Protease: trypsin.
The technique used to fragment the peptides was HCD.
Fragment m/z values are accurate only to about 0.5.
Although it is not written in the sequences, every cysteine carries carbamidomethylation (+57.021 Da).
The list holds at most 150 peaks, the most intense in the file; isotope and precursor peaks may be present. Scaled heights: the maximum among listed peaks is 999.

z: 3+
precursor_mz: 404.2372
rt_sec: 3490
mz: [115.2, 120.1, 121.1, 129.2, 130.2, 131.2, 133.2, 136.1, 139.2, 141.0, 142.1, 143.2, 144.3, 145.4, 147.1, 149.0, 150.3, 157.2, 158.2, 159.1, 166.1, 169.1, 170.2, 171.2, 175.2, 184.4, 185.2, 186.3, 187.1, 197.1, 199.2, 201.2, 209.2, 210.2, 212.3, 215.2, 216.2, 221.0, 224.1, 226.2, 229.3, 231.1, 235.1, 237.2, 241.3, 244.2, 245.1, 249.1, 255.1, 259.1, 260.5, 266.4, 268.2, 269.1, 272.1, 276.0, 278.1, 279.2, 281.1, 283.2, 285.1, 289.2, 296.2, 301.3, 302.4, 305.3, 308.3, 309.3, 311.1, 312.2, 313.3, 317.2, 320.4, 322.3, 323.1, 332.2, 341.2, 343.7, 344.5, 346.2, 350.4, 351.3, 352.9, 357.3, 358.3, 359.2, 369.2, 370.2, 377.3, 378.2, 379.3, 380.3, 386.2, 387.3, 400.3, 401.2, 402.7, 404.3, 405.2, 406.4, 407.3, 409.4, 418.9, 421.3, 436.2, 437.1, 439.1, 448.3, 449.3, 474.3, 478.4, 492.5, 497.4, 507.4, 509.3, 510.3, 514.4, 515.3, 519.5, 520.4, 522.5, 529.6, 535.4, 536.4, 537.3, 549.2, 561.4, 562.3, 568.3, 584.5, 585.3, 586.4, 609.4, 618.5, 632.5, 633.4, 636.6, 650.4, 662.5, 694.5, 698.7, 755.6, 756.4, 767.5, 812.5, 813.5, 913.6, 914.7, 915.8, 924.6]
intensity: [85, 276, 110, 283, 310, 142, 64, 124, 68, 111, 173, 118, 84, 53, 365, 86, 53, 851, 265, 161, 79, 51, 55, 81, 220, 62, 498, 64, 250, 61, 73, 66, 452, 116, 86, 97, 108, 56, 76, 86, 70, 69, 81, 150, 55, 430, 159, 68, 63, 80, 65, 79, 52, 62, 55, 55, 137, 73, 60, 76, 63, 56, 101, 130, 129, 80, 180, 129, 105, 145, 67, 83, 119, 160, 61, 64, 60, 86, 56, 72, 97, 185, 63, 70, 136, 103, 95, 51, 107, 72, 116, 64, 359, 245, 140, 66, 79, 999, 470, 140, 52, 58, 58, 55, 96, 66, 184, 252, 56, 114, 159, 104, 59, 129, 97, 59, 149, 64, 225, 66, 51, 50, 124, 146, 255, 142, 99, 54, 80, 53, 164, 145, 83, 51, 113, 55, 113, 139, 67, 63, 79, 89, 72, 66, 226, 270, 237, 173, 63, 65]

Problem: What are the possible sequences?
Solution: LAITGGIAHVMK
P(correct): 0.99

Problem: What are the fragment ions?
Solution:
  129.2 y1-H2O
  147.1 y1
  157.2 a2
  185.2 b2
  278.1 y2
  377.3 y3
  514.4 y4
  515.3 y4+i
  585.3 y5
  755.6 y7
  812.5 y8
  913.6 y9
  914.7 y9+i